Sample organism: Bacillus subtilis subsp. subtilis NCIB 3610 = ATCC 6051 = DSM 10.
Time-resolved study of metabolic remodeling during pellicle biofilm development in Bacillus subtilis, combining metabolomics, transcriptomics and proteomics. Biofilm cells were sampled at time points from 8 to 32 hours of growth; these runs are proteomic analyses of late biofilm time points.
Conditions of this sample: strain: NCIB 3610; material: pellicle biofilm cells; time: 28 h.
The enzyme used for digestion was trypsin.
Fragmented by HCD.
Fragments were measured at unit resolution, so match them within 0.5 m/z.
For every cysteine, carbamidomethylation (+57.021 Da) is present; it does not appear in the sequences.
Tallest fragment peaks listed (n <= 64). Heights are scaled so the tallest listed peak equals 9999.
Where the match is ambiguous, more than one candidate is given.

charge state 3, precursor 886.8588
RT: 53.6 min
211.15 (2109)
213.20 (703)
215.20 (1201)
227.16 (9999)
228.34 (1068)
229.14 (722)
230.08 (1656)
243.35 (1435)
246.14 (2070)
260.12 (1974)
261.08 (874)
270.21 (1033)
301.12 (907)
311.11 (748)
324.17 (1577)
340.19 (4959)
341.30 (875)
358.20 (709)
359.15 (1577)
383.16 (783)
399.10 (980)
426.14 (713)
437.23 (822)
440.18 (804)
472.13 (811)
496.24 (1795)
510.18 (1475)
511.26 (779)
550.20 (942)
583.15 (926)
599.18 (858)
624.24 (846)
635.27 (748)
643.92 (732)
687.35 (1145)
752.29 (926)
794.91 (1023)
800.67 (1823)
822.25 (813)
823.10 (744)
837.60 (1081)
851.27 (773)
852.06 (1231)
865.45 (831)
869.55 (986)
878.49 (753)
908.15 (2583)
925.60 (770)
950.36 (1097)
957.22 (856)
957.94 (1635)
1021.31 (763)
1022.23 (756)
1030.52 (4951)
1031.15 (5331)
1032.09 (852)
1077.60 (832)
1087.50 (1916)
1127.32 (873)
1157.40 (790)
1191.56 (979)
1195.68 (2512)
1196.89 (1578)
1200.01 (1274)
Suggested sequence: MKPEIPLLADNKIPIRDELLLVK [0.99]
Mods: none; Precursor error: -0.3 ppm; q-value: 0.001; Precursor neutral mass: 2657.555 Da; Stretches of unproven order: M1-K2, P3-E4, P6-L7, L8-K12, P14-I15, R16-L19, V22-K23
What each peak is:
246.14	y(2) +VK
359.15	y(3) +L
472.13	y(4) +L
1195.68	y(10)
437.23	y(11)³⁺ +I
925.60	y(16)²⁺
1030.52	y(18)²⁺ +PL
1087.50	y(19)²⁺ +I
800.67	y(21)³⁺ +PE
260.12	b(2) +MK
599.18	b(5) +PEI
837.60	b(15)²⁺
340.19	b(3)-NH3